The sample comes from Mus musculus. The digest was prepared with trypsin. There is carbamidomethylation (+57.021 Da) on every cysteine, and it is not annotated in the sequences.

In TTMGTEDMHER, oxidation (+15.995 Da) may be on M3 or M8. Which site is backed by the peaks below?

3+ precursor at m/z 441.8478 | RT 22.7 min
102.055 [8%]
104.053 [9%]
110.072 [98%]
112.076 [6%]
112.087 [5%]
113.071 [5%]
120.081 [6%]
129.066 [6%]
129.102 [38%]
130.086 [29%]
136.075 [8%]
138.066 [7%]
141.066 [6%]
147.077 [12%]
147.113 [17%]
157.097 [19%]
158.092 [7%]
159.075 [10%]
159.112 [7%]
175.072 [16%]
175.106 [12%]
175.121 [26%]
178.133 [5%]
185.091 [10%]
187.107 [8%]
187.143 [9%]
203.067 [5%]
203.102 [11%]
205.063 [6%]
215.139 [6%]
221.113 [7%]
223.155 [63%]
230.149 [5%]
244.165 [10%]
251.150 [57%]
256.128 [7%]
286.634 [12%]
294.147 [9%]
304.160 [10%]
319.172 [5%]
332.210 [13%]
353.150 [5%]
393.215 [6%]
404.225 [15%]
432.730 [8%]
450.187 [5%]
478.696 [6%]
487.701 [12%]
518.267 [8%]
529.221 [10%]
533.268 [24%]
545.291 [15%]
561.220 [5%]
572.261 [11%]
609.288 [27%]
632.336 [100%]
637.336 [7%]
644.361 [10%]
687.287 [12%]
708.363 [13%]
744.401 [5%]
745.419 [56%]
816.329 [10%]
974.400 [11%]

The location is M3: TTM[+15.9949]GTEDMHER. Judged by y4^2 at 286.634, y8^2 at 487.701 and y5 at 687.287, the fit is to M3 and not to M8.

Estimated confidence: confident, 99%
Interpreted peaks: imm H (110.072); y1 (175.121); y5 (687.287); y4^2 (286.634); y8^2 (487.701); a2 (175.106); y8 (974.400); b2 (203.102); y4 (572.261); y9-64^2 (529.221); b2-18 (185.091); y6 (816.329); y2 (304.160); imm M (104.053); imm E (102.055); y1-17 (158.092); y3^2 (221.113); y8-18^2 (478.696); y7-18^2 (450.187); y9^2 (561.220); imm R-17 (112.087)
Another precursor seems to contribute: HLVEAASR, charge 2, m/z 441.74; its peaks: b2 (251.150); y4 (404.225); y5 (533.268); y6 (632.336); b7 (708.363); y7 (745.419)